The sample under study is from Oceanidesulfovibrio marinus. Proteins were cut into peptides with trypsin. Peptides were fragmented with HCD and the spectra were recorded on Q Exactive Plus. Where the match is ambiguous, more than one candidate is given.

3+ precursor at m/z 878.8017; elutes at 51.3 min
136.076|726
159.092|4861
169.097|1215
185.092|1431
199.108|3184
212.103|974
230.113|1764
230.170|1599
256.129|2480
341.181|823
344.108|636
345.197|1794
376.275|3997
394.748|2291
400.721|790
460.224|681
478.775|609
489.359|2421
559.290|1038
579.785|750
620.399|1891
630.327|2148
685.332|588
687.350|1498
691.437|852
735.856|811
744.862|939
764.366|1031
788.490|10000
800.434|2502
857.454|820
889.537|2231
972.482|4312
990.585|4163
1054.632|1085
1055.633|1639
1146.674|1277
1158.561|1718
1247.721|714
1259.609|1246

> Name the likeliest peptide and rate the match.
[+229.1629]-N[+0.9840]DVAGLGDWTQTGVTTPAMLK[+229.1629] - 99%

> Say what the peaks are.
imm W 159.092; internal-PA 169.097; internal-TP 199.108; internal-TQ-H2O 212.103; internal-TQ 230.113; whole tag 230.170; b1+ 345.197; y1+ 376.275; y5++ 394.748; b2+ 460.224; y2+ 489.359; b3+ 559.290; y3+ 620.399; b4+ 630.327; b5+ 687.350; y4+ 691.437; y5+ 788.490; b6+ 800.434; b7+ 857.454; y6+ 889.537; b8+ 972.482; y7+ 990.585; y9+ 1146.674; b9+ 1158.561; y10+ 1247.721; b10+ 1259.609